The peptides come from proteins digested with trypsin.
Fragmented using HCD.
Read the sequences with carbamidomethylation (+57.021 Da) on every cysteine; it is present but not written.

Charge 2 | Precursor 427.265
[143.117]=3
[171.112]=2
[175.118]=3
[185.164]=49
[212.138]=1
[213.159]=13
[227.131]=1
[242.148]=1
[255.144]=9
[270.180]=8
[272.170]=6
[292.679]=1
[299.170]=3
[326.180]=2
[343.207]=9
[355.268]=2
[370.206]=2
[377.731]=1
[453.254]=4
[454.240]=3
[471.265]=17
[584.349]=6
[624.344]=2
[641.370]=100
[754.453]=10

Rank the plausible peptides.
VLGLQAPR
Est. probability: 0.99

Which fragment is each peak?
[(641.370, "y6"), (185.164, "a2"), (471.265, "y4"), (213.159, "b2"), (754.453, "y7"), (343.207, "y3"), (255.144, "y2-NH3"), (270.180, "b3"), (584.349, "y5"), (272.170, "y2"), (453.254, "y4-H2O"), (454.240, "y4-NH3"), (299.170, "int(GLQ)"), (143.117, "int(LG-CO)"), (175.118, "y1"), (624.344, "y6-NH3"), (171.112, "int(LG)"), (326.180, "y3-NH3"), (370.206, "int(GLQA)"), (377.731, "y7^2+"), (292.679, "y5^2+"), (242.148, "int(LQ)")]

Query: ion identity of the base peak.
The peak at m/z 641.370 is the ion y6, which here means the last 6 residues (GLQAPR), charge 1+.

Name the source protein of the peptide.
Myosin regulatory light chain 10 (MYL10, Q9BUA6), residues 22 to 29.